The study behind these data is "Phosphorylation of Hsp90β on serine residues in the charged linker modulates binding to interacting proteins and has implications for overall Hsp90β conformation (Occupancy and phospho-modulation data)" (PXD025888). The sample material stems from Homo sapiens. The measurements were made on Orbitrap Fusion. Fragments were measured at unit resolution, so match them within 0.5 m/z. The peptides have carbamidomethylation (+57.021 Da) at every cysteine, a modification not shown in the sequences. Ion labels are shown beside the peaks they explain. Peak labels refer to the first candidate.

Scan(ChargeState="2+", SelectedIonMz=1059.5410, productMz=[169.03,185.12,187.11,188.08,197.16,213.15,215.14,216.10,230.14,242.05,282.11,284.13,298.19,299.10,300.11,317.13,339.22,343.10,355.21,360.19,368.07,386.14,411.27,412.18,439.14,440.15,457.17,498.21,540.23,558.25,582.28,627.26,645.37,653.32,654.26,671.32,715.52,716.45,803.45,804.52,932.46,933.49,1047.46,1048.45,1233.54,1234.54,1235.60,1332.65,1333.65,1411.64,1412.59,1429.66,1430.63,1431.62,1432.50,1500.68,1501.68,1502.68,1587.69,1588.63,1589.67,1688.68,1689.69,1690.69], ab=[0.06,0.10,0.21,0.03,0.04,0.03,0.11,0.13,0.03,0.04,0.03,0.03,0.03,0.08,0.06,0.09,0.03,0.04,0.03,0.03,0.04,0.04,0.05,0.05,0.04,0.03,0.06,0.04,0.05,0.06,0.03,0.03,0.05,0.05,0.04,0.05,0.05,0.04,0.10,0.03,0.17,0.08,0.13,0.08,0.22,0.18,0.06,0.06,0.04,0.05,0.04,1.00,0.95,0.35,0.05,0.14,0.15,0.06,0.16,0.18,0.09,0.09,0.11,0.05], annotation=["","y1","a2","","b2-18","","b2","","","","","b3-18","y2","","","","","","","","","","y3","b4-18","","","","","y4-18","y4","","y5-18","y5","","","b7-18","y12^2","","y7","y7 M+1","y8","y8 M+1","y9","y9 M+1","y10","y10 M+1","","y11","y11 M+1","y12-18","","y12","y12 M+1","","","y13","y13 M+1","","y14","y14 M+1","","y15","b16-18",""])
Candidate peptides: {"TISQTSAPVWDESASFLIR[Label:13C(6)15N(4)]": "very strong"}
Elemental formula: C88[13C]6H146N20[15N]4O31
Mass error: +0.3 ppm
Intensity explained: 72%
Cleavages seen: 15 of 18
Source protein: Extended synaptotagmin-1 (ESYT1, Q9BSJ8)
Residues: 836-854
Species: Homo sapiens
Measured neutral mass: 2117.067 Da